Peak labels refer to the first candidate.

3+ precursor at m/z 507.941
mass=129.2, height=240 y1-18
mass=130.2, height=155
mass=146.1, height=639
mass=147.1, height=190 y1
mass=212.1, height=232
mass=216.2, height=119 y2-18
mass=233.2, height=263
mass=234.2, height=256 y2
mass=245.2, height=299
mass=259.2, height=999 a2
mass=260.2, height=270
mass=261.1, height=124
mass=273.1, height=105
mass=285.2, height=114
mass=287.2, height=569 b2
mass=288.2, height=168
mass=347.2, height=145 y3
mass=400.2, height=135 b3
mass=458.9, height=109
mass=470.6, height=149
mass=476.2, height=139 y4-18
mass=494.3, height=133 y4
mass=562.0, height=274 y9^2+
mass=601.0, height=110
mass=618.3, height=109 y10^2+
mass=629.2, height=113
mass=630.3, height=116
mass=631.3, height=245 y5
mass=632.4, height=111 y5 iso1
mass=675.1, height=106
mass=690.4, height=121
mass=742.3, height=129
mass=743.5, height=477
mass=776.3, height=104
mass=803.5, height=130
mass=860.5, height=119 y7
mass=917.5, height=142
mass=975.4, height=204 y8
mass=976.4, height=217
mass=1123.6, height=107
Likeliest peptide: [Delta:H(2)C(2)]-IFLFDTQHFISK - very likely, 85%
Modified residues: an acetaldehyde adduct on the N-terminus | Bonds covered: 9 of 11 | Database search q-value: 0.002 | Protein: HEAT repeat-containing protein 1 (HEATR1, Q9H583) | Precursor neutral mass: 1520.801 Da | Residues whose order the peaks leave open: I1-F2, T6-Q7

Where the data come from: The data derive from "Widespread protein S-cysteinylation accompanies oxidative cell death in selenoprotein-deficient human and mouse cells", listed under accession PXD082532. Species in the dataset: Homo sapiens and Mus musculus. Recorded for this sample: extract: in-gel tryptic digest. The proteins were cleaved with trypsin. Fragmentation: HCD; instrument: Orbitrap Fusion Lumos. Fragment m/z values are accurate only to about 0.5.